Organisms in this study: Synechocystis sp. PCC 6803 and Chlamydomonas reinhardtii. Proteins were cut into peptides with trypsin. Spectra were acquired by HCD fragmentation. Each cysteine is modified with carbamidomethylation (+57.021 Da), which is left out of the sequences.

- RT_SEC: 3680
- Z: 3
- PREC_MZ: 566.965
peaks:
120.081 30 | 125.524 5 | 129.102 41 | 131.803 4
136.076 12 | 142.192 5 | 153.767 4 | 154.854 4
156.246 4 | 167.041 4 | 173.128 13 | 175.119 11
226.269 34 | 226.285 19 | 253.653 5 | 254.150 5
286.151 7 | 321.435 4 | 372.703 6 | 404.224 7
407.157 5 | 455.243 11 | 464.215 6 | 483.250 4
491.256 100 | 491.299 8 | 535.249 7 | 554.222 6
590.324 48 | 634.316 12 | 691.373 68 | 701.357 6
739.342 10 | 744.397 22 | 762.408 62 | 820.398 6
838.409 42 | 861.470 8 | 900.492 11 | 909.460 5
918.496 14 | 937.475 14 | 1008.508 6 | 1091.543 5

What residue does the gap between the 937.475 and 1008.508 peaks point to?
The gap comes to 71.033. The residue that fits is alanine (A), residue mass 71.037.

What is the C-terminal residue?
Residue: arginine (R).

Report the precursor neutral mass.
1697.873 Da = 3 × (m/z − 1.00728).

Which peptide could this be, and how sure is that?
VKN(deam)GYAFGVATVSTQR [0.90]

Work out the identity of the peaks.
120.08 imm. F; 136.08 imm. Y; 175.12 y1; 286.15 y2-NH3; 372.70 y7-H2O^2; 404.22 y3; 407.16 internal N(deam)GYA; 464.22 internal KN(deam)GY; 491.26 y4; 590.32 y5; 634.32 b6; 691.37 y6; 744.40 y7-H2O; 762.41 y7; 820.40 b8-H2O; 838.41 b8; 861.47 y8; 900.49 y9-H2O; 918.50 y9; 937.48 b9; 1008.51 b10; 1091.54 b11-H2O